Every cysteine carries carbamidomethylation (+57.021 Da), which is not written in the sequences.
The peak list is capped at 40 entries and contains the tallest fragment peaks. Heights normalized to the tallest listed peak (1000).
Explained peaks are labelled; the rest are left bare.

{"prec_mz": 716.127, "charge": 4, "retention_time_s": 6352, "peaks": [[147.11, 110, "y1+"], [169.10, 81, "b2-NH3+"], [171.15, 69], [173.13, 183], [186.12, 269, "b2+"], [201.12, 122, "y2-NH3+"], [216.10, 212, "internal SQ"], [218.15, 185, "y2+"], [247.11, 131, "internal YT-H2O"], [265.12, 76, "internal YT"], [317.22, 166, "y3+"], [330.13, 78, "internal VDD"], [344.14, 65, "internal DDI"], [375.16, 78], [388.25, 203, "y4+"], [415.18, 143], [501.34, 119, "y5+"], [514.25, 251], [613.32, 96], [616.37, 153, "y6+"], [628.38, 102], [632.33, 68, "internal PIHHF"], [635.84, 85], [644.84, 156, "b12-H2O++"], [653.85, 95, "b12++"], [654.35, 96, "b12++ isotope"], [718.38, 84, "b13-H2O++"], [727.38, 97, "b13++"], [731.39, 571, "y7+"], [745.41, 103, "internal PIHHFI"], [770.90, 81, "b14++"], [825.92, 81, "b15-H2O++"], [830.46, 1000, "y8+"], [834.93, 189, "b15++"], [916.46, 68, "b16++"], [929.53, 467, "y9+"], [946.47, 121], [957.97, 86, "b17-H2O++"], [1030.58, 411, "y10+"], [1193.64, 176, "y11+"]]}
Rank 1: GKPIHHFISTSTFSQYTVVDDIAVAK
Estimated confidence: 99%
Modified residues: none
Elemental formula: C131H201N33O39
Calculated mass: 2860.4759 Da
Intensity explained: 84%
Bond coverage: 15 of 25
Observed mass: 2860.479 Da

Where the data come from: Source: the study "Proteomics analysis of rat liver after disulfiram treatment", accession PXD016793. The origin of the sample is Rattus norvegicus. The sample: strain: Sprague-Dawley; material: liver; treatment: disulfiram; dose: 100 mg/kg body weight; medium: standard diet; time: 12 weeks. The digestion used trypsin. Precursors were fragmented using HCD; instrument: Q Exactive.